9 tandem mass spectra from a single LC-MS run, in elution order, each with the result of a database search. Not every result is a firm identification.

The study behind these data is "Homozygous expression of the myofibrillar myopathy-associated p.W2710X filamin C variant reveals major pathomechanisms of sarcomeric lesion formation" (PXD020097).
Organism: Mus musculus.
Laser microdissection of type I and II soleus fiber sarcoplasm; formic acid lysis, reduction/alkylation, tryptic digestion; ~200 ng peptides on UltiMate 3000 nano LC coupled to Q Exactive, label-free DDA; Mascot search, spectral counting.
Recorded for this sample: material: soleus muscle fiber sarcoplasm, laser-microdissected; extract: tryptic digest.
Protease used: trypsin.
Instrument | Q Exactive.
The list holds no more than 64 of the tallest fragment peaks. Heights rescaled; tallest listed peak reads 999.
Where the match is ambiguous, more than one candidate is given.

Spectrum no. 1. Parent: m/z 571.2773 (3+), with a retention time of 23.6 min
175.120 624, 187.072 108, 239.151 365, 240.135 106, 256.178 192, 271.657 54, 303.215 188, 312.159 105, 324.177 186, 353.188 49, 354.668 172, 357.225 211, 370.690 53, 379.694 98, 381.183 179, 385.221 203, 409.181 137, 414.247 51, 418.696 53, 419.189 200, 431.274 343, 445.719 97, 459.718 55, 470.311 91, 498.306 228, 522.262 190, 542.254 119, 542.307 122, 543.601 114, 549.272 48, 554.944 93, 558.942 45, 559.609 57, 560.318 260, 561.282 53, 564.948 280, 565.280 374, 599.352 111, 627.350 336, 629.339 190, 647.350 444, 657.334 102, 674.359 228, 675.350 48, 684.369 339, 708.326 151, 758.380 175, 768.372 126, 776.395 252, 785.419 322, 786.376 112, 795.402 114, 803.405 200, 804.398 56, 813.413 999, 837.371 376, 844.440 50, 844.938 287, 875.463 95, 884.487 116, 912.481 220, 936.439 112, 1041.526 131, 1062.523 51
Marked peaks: y1+ 175.12, y2+ 303.22, y3+ 431.27, y4+ 560.32, y5+ 647.35, y5++ 324.18, y6+ 776.40, y7+ 875.46, b2+ 256.18, b3+ 385.22, b4+ 498.31, b6+ 708.33, b6++ 354.67, b7+ 837.37, b7++ 419.19, b8+ 936.44, y3-NH3+ 414.25, y4-H2O+ 542.31, y4-H2O++ 271.66, y5-H2O+ 629.34, y6-H2O+ 758.38, y6-H2O++ 379.69, y9-H2O++ 522.26, b2-NH3+ 239.15, b8-H2O++ 459.72, a3+ 357.23, a4+ 470.31, parent-H2O+++ 565.28, internal GE 187.07
ID: VRELEGEVESEQKR with an aluminium ion in place of three protons (+23.958 Da); the site is not settled [0.90]

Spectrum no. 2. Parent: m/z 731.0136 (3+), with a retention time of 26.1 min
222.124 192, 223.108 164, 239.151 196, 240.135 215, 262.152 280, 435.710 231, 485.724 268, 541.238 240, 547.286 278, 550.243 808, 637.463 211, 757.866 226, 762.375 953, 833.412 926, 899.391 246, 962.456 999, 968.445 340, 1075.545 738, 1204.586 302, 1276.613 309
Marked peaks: y2+ 262.15, y4+ 547.29, y6+ 762.38, y7+ 833.41, y8+ 962.46, y9+ 1075.55, y10+ 1204.59, b2-H2O+ 239.15, b2-NH3+ 240.14, b7-NH3+ 899.39, b8-NH3++ 485.72, b9-NH3++ 550.24
ID: QKYEETHAELEASQK(+27.99)ESR [0.40]

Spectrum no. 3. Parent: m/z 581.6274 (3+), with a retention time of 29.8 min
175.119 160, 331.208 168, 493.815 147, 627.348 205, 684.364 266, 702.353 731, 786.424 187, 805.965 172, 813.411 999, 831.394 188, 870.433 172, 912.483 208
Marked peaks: y1+ 175.12, y2+ 331.21, y5+ 702.35, y6+ 831.39, b5+ 627.35, b6+ 684.36, b7+ 813.41, b8+ 912.48
ID: VRELEGEVENEQK(+27.99)R [0.90]

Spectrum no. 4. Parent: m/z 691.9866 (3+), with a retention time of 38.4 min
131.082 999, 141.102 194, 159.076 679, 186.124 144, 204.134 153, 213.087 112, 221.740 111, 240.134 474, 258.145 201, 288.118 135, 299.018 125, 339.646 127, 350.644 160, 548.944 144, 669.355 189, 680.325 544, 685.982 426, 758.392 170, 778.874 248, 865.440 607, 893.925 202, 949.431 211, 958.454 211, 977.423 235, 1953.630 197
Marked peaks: y5+ 680.33, y6+ 865.44, y12++ 778.87, y14++ 893.93, b2+ 159.08, b3+ 288.12, b9+ 977.42, y2-NH3+ 258.15, y15-H2O++ 949.43, a2+ 131.08, parent-H2O+++ 685.98
ID: SAETEKEMATMK(+57.02)EEFQK [0.35]

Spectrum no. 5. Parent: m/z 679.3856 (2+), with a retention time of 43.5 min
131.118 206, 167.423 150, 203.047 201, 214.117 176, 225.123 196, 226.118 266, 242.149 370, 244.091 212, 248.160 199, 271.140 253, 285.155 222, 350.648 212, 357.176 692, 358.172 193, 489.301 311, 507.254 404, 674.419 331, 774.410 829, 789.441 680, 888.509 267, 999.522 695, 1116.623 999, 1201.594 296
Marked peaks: y2+ 248.16, y4+ 489.30, y5+ 674.42, y6+ 789.44, y7+ 888.51, y9+ 1116.62, b2+ 242.15, b3+ 357.18, b2-NH3+ 225.12, internal QD 244.09
ID: LQDLVDK(+57.02)LQTK [0.70]

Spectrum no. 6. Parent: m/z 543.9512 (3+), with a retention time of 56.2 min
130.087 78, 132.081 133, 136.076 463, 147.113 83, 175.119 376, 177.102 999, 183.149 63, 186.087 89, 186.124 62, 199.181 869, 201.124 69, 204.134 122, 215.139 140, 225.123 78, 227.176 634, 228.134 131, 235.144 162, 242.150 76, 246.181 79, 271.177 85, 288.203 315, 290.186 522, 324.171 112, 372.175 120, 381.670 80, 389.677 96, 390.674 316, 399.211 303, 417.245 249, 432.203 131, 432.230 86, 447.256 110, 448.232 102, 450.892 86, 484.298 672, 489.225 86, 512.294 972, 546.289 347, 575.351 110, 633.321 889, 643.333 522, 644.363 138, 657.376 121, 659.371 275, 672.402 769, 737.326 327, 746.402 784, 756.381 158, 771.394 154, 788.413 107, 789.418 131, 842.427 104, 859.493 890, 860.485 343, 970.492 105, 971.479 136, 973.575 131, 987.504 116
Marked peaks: y1+ 175.12, y2+ 288.20, y3+ 417.25, y4+ 546.29, y5+ 659.37, y6+ 788.41, y8+ 987.50, b3+ 399.21, b4+ 512.29, b5+ 643.33, b6+ 771.39, b7+ 842.43, b8+ 971.48, y2-NH3+ 271.18, y8-NH3+ 970.49, a4+ 484.30, internal EIE 372.18
ID: (+57.02)-RANLMQAEIEELR [0.65]

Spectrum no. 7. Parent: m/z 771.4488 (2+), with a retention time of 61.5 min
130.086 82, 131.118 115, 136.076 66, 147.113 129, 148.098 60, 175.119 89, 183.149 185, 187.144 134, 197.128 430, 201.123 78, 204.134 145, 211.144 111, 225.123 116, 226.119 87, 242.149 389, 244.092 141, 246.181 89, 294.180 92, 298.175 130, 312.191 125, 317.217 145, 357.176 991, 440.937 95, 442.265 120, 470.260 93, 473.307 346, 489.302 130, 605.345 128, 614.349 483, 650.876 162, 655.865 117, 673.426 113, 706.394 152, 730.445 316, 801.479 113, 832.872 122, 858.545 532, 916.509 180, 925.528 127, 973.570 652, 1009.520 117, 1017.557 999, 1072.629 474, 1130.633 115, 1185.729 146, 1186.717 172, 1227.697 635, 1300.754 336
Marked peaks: y1+ 147.11, y2+ 246.18, y4+ 489.30, y6+ 730.45, y7+ 858.55, y8+ 973.57, y9+ 1072.63, y10+ 1185.73, y11+ 1300.75, y11++ 650.88, b2+ 242.15, b3+ 357.18, b4+ 470.26, b8+ 925.53, y1-NH3+ 130.09, y12-NH3++ 706.39, b2-NH3+ 225.12, a4+ 442.27, internal QD 244.09
ID: LQDLVDKLQSK(+27.99)VK [0.85]

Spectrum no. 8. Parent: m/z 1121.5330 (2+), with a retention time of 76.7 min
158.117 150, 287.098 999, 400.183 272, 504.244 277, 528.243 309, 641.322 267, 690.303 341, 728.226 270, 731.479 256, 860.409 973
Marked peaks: y4+ 504.24, y6+ 690.30, y8+ 860.41, b2+ 287.10, b3+ 400.18, b4+ 528.24, b5+ 641.32
ID: (+57.02)-NDLQLQVQAEADGLADAEER [0.40]

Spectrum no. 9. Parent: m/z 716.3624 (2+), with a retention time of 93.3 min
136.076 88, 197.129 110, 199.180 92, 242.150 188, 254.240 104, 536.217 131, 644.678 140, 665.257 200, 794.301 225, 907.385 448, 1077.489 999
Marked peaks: y4+ 536.22, y5+ 665.26, y6+ 794.30, y7+ 907.39, y9+ 1077.49, b3+ 242.15
ID: AGLLGLLEEMRDD [0.99]